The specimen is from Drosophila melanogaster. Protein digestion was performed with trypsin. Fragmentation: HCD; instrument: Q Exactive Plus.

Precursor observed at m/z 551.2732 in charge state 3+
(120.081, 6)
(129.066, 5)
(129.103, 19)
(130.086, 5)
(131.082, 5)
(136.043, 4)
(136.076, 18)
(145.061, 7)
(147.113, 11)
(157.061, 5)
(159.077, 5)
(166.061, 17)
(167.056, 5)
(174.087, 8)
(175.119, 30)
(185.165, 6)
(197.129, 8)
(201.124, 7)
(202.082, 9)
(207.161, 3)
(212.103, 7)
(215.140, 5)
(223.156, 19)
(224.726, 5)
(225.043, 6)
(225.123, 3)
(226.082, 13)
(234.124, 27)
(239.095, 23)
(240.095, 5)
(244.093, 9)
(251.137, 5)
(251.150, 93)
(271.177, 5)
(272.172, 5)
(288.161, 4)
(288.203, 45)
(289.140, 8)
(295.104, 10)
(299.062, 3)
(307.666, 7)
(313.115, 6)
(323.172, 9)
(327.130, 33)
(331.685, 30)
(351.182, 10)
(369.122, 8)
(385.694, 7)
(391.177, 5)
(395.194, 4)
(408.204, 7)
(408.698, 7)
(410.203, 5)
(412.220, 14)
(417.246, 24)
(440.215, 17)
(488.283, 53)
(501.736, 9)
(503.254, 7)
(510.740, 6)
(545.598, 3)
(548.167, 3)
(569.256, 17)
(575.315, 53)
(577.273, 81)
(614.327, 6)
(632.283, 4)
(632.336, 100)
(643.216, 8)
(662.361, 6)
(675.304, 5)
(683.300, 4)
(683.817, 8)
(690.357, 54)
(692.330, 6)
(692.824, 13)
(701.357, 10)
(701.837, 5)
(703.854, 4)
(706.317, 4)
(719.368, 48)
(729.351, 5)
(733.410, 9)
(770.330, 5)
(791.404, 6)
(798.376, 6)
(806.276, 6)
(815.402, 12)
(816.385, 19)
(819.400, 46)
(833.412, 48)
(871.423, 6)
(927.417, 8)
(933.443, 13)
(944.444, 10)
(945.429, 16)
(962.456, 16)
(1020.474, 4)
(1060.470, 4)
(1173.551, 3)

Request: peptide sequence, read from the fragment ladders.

Neutral precursor mass: 1650.798 Da, from m/z 551.2732 at charge 3+.

The y ladder begins at 19.018 (water plus a proton) and is read from the C-terminus:
y1 175.119: +156.101 = R
y2 288.203: +113.084 = L/I
y3 417.246: +129.043 = E
y4 488.283: +71.037 = A
y5 575.315: +87.032 = S
y6 632.336: +57.021 = G
y7 719.368: +87.032 = S
y8 833.412: +114.044 = N
y9 962.456: +129.044 = E
Subtracting the last y ion from MH+: 689.35 = a gap of unknown composition

b series (read from the N-terminus; start 1.007, a proton):
b2 251.150: +250.143 = a gap, perhaps H + L/I
b? 577.273: +326.123 = perhaps Y + Y
b? 690.357: +113.084 = L/I
b? 819.400: +129.043 = E
b? 933.443: +114.043 = N
b? 1020.474: +87.031 = S

Sequence with mass gaps: [gap 250.143][gap 326.123]LENSGSAELR. Each L may be isoleucine.

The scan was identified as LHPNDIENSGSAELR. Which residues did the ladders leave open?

250.143 = LH (calculated 250.143)
326.123 = PND (calculated 326.123)
Total: 1650.796 Da calculated, 1650.798 Da from the precursor.

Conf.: high
Peak labels:
131.082 internal-SA-CO
145.061 internal-SG
159.077 internal-SA
174.087 internal-NS-CO
175.119 y1
202.082 internal-NS
212.103 internal-PN
223.156 a2
226.082 internal-EN-H2O
244.093 internal-EN
251.150 b2
271.177 y2-NH3
288.161 y5²⁺
288.203 y2
289.140 b5²⁺
307.666 y6-H2O²⁺
327.130 internal-PND
351.182 y7-H2O²⁺
408.204 y8-H2O²⁺
408.698 y8-NH3²⁺
410.203 b7²⁺
417.246 y3
440.215 internal-PNDI
488.283 y4
501.736 b9-H2O²⁺
510.740 b9²⁺
545.598 precursor-NH3³⁺
569.256 internal-PNDIE
575.315 y5
577.273 b5
614.327 y6-H2O
632.336 y6
662.361 a6
683.300 internal-PNDIEN
690.357 b6
692.330 y13-H2O²⁺
692.824 y13-NH3²⁺
701.357 y7-H2O
719.368 y7
791.404 a7
815.402 y8-H2O
816.385 y8-NH3
819.400 b7
833.412 y8
933.443 b8
944.444 y9-H2O
945.429 y9-NH3
962.456 y9
1020.474 b9
1060.470 b10-NH3